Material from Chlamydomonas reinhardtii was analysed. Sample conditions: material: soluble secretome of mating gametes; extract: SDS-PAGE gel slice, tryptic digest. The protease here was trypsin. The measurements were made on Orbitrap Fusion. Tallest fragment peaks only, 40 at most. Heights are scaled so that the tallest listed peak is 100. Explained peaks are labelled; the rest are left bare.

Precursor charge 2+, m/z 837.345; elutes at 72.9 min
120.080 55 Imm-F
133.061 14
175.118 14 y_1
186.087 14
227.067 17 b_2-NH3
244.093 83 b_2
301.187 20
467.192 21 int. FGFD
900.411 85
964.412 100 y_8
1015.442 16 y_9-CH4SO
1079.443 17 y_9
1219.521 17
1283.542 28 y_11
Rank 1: DQFGFDPSQSDQM(+15.99)R
P(correct): 0.90
Other candidates: none close
Modifications: oxidation on M13; Molecular formula: C69H100N20O27S; Intensity explained: 70%; Cleavages seen: 5 of 13; From protein: Uncharacterized protein (CHLRE_12g551900v5, A8IYJ5); Order not fixed by the main ion series: D1-Q2, G4-F5, P7-M13